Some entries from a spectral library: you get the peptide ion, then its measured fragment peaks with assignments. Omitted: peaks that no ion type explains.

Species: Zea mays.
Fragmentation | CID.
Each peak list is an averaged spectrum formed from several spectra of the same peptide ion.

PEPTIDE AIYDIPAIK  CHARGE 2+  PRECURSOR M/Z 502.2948
- m/z=260.192 | height=75 | ion=y2
- m/z=279.092 | height=77 | ion=internal-YD
- m/z=331.228 | height=70 | ion=y3
- m/z=397.202 | height=43 | ion=internal-DIPA
- m/z=428.279 | height=808 | ion=y4
- m/z=463.211 | height=39 | ion=b4
- m/z=489.227 | height=66 | ion=internal-YDIP
- m/z=541.362 | height=323 | ion=y5
- m/z=656.388 | height=480 | ion=y6
- m/z=819.448 | height=999 | ion=y7
- m/z=932.535 | height=37 | ion=y8
P(correct): 99%

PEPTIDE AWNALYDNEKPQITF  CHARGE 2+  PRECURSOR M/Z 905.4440
- m/z=372.160 | height=892 | ion=b3
- m/z=443.198 | height=730 | ion=b4
- m/z=528.279 | height=523 | ion=a5
- m/z=556.277 | height=930 | ion=b5
- m/z=587.311 | height=433 | ion=y5-H2O
- m/z=605.318 | height=520 | ion=y5
- m/z=702.312 | height=503 | ion=b6-NH3
- m/z=715.821 | height=267 | ion=b12^2
- m/z=733.413 | height=317 | ion=y6
- m/z=772.371 | height=271 | ion=b13^2
- m/z=896.920 | height=328 | ion=precursor-NH3^2
- m/z=897.410 | height=627 | ion=precursor-NH3^2 isotope
- m/z=948.429 | height=300 | ion=b8
- m/z=976.497 | height=602 | ion=y8
- m/z=1091.527 | height=931 | ion=y9
- m/z=1254.588 | height=999 | ion=y10
P(correct): 99%

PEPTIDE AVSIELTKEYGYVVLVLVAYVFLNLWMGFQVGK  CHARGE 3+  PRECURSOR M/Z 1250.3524
- m/z=204.133 | height=70 | ion=y2
- m/z=303.197 | height=204 | ion=y3
- m/z=413.230 | height=33 | ion=b8-NH3^2
- m/z=431.254 | height=338 | ion=y4
- m/z=578.323 | height=328 | ion=y5
- m/z=635.342 | height=999 | ion=y6
- m/z=766.382 | height=679 | ion=y7
- m/z=769.899 | height=97 | ion=y13^2
- m/z=776.906 | height=193 | ion=b14^2
- m/z=842.487 | height=74 | ion=b8
- m/z=882.980 | height=220 | ion=b16^2
- m/z=883.484 | height=295 | ion=b16^2 isotope
- m/z=939.524 | height=249 | ion=b17^2
- m/z=952.461 | height=657 | ion=y8
- m/z=989.057 | height=153 | ion=b18^2
- m/z=1024.561 | height=367 | ion=b19^2
- m/z=1025.076 | height=500 | ion=b19^2 isotope
- m/z=1106.109 | height=171 | ion=b20^2
- m/z=1155.641 | height=130 | ion=b21^2
- m/z=1156.144 | height=232 | ion=b21^2 isotope
- m/z=1179.580 | height=331 | ion=y10
- m/z=1229.186 | height=49 | ion=b22^2
- m/z=1244.668 | height=98 | ion=precursor-NH3^3
- m/z=1244.983 | height=116 | ion=precursor-NH3^3 isotope
- m/z=1285.704 | height=50 | ion=b23^2
- m/z=1286.204 | height=117 | ion=b23^2 isotope
- m/z=1292.671 | height=114 | ion=y11
- m/z=1399.273 | height=118 | ion=b25^2
- m/z=1439.746 | height=89 | ion=y12
- m/z=1509.803 | height=63 | ion=y26-NH3^2
P(correct): 99%

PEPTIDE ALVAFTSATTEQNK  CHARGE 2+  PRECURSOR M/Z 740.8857
- m/z=185.123 | height=87 | ion=b2
- m/z=284.193 | height=314 | ion=b3
- m/z=355.225 | height=136 | ion=b4
- m/z=372.182 | height=42 | ion=y3-NH3
- m/z=389.208 | height=227 | ion=y3
- m/z=474.300 | height=140 | ion=a5
- m/z=502.299 | height=130 | ion=b5
- m/z=518.247 | height=79 | ion=y4
- m/z=563.765 | height=131 | ion=y10^2
- m/z=585.325 | height=204 | ion=b6-H2O
- m/z=590.278 | height=146 | ion=y11-H2O^2
- m/z=603.340 | height=197 | ion=b6
- m/z=619.295 | height=348 | ion=y5
- m/z=639.811 | height=149 | ion=y12-H2O^2
- m/z=640.304 | height=142 | ion=y12-NH3^2
- m/z=648.820 | height=376 | ion=y12^2
- m/z=720.343 | height=369 | ion=y6
- m/z=731.870 | height=292 | ion=precursor-H2O^2
- m/z=791.377 | height=527 | ion=y7
- m/z=860.398 | height=159 | ion=y8-H2O
- m/z=878.409 | height=864 | ion=y8
- m/z=979.457 | height=999 | ion=y9
- m/z=1126.524 | height=688 | ion=y10
- m/z=1179.537 | height=51 | ion=y11-H2O
- m/z=1197.561 | height=455 | ion=y11
- m/z=1296.626 | height=170 | ion=y12
P(correct): 99%

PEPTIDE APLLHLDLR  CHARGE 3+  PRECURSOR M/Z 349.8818
- m/z=288.198 | height=954 | ion=y2
- m/z=318.190 | height=114 | ion=y5-H2O^2
- m/z=366.167 | height=102 | ion=internal-HLD
- m/z=440.274 | height=373 | ion=y7^2
- m/z=516.306 | height=999 | ion=y4
- m/z=636.343 | height=178 | ion=y5-NH3
- m/z=653.366 | height=926 | ion=y5
- m/z=766.454 | height=309 | ion=y6
P(correct): 99%